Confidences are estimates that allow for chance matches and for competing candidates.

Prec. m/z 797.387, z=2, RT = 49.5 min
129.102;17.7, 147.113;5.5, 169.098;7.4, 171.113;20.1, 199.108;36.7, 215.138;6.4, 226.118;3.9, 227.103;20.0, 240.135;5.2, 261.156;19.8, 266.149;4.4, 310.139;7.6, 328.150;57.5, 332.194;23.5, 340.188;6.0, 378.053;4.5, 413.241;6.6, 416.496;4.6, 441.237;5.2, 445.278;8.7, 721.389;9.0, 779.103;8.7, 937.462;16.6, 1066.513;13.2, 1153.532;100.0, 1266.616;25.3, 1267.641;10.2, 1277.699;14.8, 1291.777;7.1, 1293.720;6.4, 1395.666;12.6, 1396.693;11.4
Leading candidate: TPEISESEEFIANK
Probability: 0.99
Chemical formula: C69H108N16O27
Monoisotopic mass: 1592.7570 Da
Matched intensity: 81%
From protein: Triosephosphate isomerase (GSPATT00033421001, A0BYF1)
Stretches of unproven order: T1-P2, S7-E8, E9-F10
Peak identities:
* 129.102 = y1-H2O
* 147.113 = y1
* 171.113 = a2
* 199.108 = b2
* 227.103 = int PE
* 261.156 = y2
* 310.139 = b3-H2O
* 328.150 = b3
* 332.194 = y3
* 340.188 = int PEI
* 413.241 = a4
* 441.237 = b4
* 445.278 = y4
* 721.389 = y6
* 937.462 = y8
* 1066.513 = y9
* 1153.532 = y10
* 1266.616 = y11
* 1395.666 = y12

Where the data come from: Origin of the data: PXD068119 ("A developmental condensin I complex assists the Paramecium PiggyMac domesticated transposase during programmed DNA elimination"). Species: Paramecium tetraurelia. enzyme=trypsin. The spectra were recorded on timsTOF Pro 2.